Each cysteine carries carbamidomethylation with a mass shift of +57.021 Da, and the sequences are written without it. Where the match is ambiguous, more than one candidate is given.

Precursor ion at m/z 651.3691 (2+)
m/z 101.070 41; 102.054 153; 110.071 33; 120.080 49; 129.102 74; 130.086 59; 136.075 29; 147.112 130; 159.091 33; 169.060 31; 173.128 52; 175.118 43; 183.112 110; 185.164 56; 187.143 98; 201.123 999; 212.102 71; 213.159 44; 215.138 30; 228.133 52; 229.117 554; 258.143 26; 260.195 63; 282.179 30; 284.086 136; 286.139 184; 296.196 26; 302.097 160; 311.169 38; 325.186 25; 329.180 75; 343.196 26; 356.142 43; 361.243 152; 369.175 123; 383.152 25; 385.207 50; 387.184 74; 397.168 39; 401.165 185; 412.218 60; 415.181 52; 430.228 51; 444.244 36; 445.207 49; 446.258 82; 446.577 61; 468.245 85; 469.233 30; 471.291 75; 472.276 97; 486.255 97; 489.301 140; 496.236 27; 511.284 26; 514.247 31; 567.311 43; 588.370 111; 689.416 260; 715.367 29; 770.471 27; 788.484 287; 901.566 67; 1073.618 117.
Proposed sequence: VEGDIVTVQTLK
Match confidence: confident, 99%
Monoisotopic mass: 1300.7238 Da | Precursor error: -0.1 ppm | Bond coverage: 10 of 11
Fragment matches: 201.123 = a2, 229.117 = b2, 788.484 = y7, 689.416 = y6, 401.165 = b4, 286.139 = b3, 302.097 = EGD internal, 102.054 = imm(E), 361.243 = y3, 489.301 = y4, 284.086 = EGD-H2O internal, 147.112 = y1, 1073.618 = y10, 588.370 = y5, 187.143 = TL-CO internal, 486.255 = a5, 472.276 = y4-NH3, 471.291 = y4-H2O, 329.180 = TVQ internal, 129.102 = y1-H2O, 901.566 = y8, 260.195 = y2, 130.086 = y1-NH3, 185.164 = IV-CO internal, 228.133 = VQ internal, 415.181 = EGDI internal, 430.228 = TVQT internal, 385.207 = GDIV internal, 213.159 = IV internal, 101.070 = imm(Q), 311.169 = TVQ-H2O internal, 514.247 = b5, 215.138 = TL internal, 496.236 = b5-H2O, 770.471 = y7-H2O, 258.143 = a3, 343.196 = QTL internal, 383.152 = b4-H2O, 325.186 = QTL-H2O internal

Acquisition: For digestion, trypsin was used. Data were collected with HCD fragmentation on Q Exactive.